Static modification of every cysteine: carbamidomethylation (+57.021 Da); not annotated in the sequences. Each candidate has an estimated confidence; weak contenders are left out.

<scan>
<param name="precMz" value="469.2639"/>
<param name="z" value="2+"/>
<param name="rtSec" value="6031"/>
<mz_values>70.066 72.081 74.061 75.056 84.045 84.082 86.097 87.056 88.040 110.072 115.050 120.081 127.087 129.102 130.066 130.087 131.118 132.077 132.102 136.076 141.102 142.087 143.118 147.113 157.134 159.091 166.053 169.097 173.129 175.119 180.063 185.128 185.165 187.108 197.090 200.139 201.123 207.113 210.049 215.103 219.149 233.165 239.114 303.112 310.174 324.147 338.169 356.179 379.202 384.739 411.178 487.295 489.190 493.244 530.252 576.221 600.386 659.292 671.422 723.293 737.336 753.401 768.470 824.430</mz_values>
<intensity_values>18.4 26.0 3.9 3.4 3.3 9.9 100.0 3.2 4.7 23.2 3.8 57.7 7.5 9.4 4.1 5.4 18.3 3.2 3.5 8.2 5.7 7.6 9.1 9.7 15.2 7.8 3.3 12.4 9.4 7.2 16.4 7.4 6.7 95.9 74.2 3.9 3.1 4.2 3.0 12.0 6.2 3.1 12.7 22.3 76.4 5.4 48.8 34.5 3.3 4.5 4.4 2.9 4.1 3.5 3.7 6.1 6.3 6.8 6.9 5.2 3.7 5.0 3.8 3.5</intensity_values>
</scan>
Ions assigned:
Imm-T	74.061
Imm-K-NH3	84.082
Imm-L/I	86.097
Imm-N	87.056
Imm-F	120.081
y1-H2O	129.102
y1-NH3	130.087
y1	147.113
a2	157.134
b2	185.128
y3	379.202
y4	493.244
y6	753.401
y7	824.430
Rank 1: LAFLNTMK
Confidence: 0.65
Alternatives: n/a

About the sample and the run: The study covers Caenorhabditis elegans and Homo sapiens. Proteolysis was carried out with trypsin. Measured on Q Exactive HF (HCD).